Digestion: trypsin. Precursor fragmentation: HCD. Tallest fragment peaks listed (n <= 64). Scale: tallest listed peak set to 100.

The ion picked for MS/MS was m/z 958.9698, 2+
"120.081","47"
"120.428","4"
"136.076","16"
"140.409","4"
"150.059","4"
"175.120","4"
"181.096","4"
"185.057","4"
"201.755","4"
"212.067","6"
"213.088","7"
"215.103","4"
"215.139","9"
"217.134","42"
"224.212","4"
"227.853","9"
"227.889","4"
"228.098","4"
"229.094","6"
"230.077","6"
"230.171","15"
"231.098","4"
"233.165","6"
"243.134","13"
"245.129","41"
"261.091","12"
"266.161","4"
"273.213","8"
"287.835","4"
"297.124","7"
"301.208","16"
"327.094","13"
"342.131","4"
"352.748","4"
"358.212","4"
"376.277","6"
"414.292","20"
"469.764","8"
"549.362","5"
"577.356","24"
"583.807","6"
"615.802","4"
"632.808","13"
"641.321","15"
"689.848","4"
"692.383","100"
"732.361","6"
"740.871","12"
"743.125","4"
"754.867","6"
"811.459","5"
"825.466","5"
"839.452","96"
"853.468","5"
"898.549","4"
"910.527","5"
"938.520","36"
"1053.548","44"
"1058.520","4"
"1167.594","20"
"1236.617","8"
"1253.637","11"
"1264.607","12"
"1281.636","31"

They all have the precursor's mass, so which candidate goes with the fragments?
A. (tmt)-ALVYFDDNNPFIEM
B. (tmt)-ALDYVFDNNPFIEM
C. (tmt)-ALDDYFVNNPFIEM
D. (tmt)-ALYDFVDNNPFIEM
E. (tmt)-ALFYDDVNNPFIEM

Answer: D, (tmt)-ALYDFVDNNPFIEM.

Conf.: 99%
Matched peaks: y1 = 150.059 | b1 = 301.208 | b2 = 414.292 | b3 = 577.356 | b4 = 692.383 | b5 = 839.452 | b6 = 938.520 | b7 = 1053.548 | b8 = 1167.594 | b9 = 1281.636 | y2-18 = 261.091 | b9-17 = 1264.607 | a1 = 273.213 | a3 = 549.362 | a5 = 811.459 | a6 = 910.527 | a9 = 1253.637 | internal VD = 215.103 | internal IE-28 = 215.139 | internal PF-28 = 217.134 | internal NN = 229.094 | internal DN = 230.077 | internal IE = 243.134 | internal PF = 245.129 | internal PFI = 358.212 | imm F = 120.081 | imm Y = 136.076 | whole tag = 230.171